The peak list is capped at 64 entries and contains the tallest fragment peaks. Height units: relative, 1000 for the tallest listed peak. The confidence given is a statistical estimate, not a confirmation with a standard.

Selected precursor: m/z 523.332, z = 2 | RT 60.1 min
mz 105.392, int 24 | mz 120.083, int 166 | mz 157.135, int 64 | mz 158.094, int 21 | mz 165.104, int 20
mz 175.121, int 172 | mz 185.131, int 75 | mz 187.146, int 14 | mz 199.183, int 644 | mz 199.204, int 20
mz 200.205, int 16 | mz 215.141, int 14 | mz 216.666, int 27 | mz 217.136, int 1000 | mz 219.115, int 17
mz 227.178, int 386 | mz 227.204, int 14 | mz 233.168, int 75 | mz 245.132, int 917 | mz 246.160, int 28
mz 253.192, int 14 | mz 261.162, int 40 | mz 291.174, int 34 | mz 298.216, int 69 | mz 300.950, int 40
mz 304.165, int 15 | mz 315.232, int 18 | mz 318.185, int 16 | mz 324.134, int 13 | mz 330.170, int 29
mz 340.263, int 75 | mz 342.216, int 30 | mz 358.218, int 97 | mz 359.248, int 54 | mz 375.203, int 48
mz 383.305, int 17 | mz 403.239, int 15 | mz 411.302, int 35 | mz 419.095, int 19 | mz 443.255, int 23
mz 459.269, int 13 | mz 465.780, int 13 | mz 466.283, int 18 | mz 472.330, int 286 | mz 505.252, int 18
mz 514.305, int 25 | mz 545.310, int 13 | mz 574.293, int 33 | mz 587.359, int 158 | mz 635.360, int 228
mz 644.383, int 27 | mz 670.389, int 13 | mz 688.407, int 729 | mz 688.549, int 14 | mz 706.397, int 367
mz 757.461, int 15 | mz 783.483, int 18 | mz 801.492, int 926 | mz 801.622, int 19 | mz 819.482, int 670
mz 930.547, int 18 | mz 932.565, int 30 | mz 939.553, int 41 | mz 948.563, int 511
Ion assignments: 120.08 -> immonium F, 158.09 -> y1-NH3, 175.12 -> y1, 199.18 -> a2, 227.18 -> b2, 298.22 -> internal ILA, 304.17 -> y2, 318.19 -> y5^2+, 340.26 -> b3, 375.20 -> y3, 383.31 -> a4, 403.24 -> internal AIFA, 411.30 -> b4, 505.25 -> y4-NH3, 635.36 -> y5, 706.40 -> y6, 819.48 -> y7, 932.57 -> y8
Putative IDs: {"LILAIFAER": "99%"}
Modified residues: none
Matched intensity: 35%
Precursor neutral mass: 1044.649 Da
Probably co-isolated: PFITDILAR, charge 2, m/z 523.31; its peaks: 245.13 -> b2, 246.16 -> y2, 358.22 -> b3, 459.27 -> b4, 472.33 -> y4, 574.29 -> b5, 587.36 -> y5, 688.41 -> y6, 801.49 -> y7, 948.56 -> y8

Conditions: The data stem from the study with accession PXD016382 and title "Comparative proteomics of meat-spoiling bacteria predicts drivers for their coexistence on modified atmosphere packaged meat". The sample: material: bacterial cells; medium: meat simulation medium; time: exponential growth phase. Enzyme used for proteolysis: trypsin. Tandem mass spectra were obtained on Q Exactive HF-X by means of HCD fragmentation.